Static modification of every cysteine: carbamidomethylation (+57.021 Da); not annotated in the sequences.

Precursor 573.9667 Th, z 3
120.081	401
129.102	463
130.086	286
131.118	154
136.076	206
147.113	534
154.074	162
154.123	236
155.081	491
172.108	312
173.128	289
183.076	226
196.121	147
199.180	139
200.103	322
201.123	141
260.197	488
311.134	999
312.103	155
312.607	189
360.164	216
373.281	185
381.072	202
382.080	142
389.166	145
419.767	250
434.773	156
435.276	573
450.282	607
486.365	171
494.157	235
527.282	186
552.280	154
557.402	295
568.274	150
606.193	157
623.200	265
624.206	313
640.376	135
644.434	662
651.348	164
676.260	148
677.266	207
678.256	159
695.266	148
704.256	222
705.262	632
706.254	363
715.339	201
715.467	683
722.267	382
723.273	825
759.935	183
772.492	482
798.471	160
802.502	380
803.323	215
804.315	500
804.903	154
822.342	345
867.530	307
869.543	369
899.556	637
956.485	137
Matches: none found
Precursor neutral mass: 1718.878 Da

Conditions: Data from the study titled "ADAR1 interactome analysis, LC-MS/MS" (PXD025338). The specimen is from Homo sapiens. Conditions of this sample: strain: HEK-293T; material: cells. The peptides come from proteins digested with trypsin. Which instrument and fragmentation? Q Exactive and HCD.